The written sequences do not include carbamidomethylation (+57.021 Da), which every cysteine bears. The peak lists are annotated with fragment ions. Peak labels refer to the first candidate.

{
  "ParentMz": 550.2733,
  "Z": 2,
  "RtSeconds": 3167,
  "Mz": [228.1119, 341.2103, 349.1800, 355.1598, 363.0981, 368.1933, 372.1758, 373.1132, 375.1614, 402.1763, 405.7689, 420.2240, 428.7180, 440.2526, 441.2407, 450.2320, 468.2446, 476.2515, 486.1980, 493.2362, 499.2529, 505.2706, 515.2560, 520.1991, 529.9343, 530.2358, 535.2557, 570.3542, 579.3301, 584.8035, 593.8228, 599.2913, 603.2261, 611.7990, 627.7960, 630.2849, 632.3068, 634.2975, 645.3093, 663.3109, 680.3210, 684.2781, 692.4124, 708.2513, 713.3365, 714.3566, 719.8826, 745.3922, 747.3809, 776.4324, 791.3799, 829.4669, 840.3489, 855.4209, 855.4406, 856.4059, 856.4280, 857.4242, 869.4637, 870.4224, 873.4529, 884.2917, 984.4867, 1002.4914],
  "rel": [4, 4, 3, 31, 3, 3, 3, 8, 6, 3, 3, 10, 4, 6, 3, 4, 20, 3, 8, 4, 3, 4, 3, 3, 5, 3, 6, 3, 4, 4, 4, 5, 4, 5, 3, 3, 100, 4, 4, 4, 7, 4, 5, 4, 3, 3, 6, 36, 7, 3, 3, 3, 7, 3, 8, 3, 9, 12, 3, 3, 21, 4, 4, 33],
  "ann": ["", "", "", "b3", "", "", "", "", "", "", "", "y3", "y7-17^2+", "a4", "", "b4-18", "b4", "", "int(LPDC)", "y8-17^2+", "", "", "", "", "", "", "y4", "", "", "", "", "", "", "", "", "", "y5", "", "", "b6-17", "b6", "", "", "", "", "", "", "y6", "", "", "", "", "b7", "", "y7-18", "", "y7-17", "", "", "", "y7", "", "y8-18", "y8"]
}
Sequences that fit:
1. PEQLPDCLK [near certain, 99%]
Calculated monoisotopic mass: 1098.5379 Da
Precursor error: -5.4 ppm
Intensity explained: 64%
Backbone bonds with an ion: 7 of 8
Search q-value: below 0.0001
Peptide ends: one end was not made by the enzyme

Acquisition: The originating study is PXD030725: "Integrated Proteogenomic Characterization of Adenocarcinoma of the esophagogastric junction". Sample species: Homo sapiens. Experimental condition: material: esophagogastric junction tissue. The peptides come from proteins digested with trypsin. Acquisition instrument: autoflex.